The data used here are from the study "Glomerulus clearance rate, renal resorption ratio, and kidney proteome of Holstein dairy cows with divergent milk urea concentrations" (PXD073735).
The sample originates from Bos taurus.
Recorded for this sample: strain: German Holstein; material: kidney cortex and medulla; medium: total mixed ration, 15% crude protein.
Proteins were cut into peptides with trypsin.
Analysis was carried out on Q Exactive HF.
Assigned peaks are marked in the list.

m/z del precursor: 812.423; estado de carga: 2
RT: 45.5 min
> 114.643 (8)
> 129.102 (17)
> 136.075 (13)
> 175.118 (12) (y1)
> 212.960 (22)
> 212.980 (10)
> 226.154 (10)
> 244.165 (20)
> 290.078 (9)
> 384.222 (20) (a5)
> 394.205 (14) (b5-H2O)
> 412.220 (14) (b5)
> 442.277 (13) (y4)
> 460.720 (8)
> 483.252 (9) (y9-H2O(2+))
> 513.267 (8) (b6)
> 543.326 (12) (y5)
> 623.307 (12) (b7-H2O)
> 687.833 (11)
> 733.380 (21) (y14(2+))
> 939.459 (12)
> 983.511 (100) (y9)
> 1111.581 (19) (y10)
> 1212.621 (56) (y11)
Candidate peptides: {"TGPGVTQPEVDTPLGR": "fairly high, 90%"}
Modified residues: none
Molecular formula: C69H114N20O25
Theoretical neutral mass: 1622.8264 Da
Intensity explained: 69%
Bond coverage: 7 of 15
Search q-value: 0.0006
Precursor neutral mass: 1622.831 Da
Cleavage: one end was not made by the enzyme